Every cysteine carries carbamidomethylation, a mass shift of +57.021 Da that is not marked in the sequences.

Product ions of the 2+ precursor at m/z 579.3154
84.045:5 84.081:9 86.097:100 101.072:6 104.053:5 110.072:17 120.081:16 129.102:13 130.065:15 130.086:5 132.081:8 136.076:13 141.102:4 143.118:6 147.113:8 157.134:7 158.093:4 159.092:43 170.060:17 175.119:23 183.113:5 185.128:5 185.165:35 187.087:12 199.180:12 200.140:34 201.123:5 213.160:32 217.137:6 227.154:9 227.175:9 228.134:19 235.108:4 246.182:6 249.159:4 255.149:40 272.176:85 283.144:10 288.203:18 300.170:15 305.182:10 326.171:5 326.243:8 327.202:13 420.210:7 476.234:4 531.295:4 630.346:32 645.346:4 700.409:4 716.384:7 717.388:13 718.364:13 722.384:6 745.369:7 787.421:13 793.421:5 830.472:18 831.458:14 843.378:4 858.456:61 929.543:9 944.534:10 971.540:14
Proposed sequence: WLAAANLGWR (confidence 0.99)
PTMs: none; Chemical formula: C55H80N16O12; Theoretical neutral mass: 1156.6142 Da; Mass error: +1.8 ppm; Backbone bonds with an ion: 6 of 9; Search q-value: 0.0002; From protein: WD domain G-beta repeat protein (MXAN_1658, Q1DBR3); Protein positions: 220-229; Organism: Myxococcus xanthus; Observed mass: 1156.616 Da; Order not fixed by the main ion series: N6-W9
Assigned peaks:
mz,ion
86.097,imm. L/I
158.093,y1-17
159.092,imm. W
175.119,y1
272.176,a2
300.170,b2
327.202,int LAAA
645.346,y5
716.384,y6
787.421,y7
858.456,y8
971.540,y9
Likely also present: VLLLIEDDVK, charge 2, m/z 578.84; its peaks: y1 147.113, b2 213.160, y2 246.182, b3 326.243, y4 476.234, y6 718.364, y8 944.534

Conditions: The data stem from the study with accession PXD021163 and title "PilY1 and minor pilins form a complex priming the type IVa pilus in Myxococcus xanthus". Species sampled: Myxococcus xanthus DK 1622. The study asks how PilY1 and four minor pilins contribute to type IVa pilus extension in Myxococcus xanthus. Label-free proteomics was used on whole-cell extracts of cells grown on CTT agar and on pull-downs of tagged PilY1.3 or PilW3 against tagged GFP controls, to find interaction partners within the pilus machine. Cleavage enzyme: trypsin. Mass spectrometer used: Q Exactive.